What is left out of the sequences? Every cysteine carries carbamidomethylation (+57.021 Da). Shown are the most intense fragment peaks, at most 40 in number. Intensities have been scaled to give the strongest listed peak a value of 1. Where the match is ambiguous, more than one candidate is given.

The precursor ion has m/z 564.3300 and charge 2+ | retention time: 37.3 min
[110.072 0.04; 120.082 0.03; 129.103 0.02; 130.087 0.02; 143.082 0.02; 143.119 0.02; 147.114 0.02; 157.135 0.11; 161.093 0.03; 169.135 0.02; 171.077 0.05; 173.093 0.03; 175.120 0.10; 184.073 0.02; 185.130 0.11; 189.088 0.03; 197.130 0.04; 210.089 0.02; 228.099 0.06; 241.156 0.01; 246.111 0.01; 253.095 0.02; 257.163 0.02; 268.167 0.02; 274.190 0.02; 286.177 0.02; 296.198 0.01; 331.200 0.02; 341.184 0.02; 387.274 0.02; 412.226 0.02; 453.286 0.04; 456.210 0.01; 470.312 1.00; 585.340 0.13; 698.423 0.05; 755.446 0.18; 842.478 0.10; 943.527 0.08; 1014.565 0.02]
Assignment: LATSGIDPVVR
Chance of being right: 99%
Could also be: -
Mods: none | Calculated mass: 1126.6346 Da | Error: +9.6 ppm | From protein: WD and tetratricopeptide repeats protein 1 (WDTC1, Q8N5D0) | Residues: 595-605
Annotated peaks: 157.135 = a2, 161.093 = TS-CO internal, 169.135 = PV-CO internal, 171.077 = TS-H2O internal, 173.093 = AT internal, 175.120 = y1, 185.130 = b2, 189.088 = TS internal, 197.130 = PV internal, 228.099 = TSG-H2O internal, 246.111 = TSG internal, 257.163 = y2-NH3, 268.167 = b3-H2O, 274.190 = y2, 286.177 = b3, 296.198 = PVV internal, 412.226 = b5-H2O, 453.286 = y4-NH3, 470.312 = y4, 585.340 = y5, 698.423 = y6, 755.446 = y7, 842.478 = y8, 943.527 = y9, 1014.565 = y10

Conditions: Derived from Homo sapiens. Precursor fragmentation: HCD.